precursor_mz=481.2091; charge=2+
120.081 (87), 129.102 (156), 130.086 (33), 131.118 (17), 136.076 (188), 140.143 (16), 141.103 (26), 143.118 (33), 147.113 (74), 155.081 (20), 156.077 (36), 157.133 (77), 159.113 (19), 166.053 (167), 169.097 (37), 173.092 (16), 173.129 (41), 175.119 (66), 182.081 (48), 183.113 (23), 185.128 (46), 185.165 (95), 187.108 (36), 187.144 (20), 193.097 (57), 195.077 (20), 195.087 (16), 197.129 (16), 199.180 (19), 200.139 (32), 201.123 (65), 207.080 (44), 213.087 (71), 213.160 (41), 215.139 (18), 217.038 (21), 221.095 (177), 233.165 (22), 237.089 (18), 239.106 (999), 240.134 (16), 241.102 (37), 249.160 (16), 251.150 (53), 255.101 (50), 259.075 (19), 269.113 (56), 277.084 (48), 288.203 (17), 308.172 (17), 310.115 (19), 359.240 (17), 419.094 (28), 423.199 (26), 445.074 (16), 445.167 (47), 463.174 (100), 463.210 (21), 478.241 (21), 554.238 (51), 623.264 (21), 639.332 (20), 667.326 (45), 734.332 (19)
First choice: LHGDMLEM[Oxidation] 85%
PTMs: oxidation on M8
Formula: C39H64N10O14S2
Precursor error: -0.9 ppm
Matched intensity: 11%
Bond coverage: 6 of 7
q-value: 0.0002
Specificity: one end was not made by the enzyme
Identified fragments: 166.05 (y1), 251.15 (b2), 277.08 (y2-H2O), 308.17 (b3), 423.20 (b4), 554.24 (b5), 639.33 (a6), 667.33 (b6)

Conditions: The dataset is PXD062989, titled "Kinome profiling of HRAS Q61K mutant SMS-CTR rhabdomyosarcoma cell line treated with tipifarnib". The origin of the sample is Homo sapiens. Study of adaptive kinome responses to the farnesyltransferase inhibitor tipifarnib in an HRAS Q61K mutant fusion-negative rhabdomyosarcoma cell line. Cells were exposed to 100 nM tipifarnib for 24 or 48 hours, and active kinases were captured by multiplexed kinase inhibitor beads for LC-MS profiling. Proteins were digested with trypsin. Mass spectrometer Q Exactive HF, fragmentation HCD.